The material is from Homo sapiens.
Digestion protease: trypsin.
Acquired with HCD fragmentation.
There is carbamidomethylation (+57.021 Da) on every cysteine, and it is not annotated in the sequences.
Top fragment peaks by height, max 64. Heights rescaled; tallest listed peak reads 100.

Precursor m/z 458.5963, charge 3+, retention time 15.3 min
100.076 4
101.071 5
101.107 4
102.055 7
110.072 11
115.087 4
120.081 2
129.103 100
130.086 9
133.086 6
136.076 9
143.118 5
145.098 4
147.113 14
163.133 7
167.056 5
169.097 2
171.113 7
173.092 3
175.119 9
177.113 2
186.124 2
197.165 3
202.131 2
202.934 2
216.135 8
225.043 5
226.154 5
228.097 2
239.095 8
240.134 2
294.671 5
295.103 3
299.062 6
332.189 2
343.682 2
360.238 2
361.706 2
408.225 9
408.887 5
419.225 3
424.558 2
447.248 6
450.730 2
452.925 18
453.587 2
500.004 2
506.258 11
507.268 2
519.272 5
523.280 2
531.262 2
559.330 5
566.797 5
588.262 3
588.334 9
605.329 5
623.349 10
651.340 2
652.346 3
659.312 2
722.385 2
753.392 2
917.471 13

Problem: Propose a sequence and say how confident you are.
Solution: KLSKPSQVSSGQK
Confidence: 99%
Other contenders: nothing close

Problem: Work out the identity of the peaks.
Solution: 101.07 [imm(Q)]; 101.11 [a1]; 129.10 [y1-H2O]; 130.09 [y1-NH3]; 147.11 [y1]; 332.19 [y3]; 419.23 [y4]; 450.73 [y9-NH3^2+]; 452.93 [parent-NH3^3+]; 506.26 [y5]; 523.28 [y10^2+]; 566.80 [y11^2+]; 605.33 [y6]; 623.35 [y12^2+]; 917.47 [y9]

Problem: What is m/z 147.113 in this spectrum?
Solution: The peak at m/z 147.113 is y1: the last residue (K), charge 1+.

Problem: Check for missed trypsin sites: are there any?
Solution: It contains 1, located after K1.

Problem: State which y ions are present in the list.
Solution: y1, y3, y4, y5, y6, y9, y10, y11 and y12.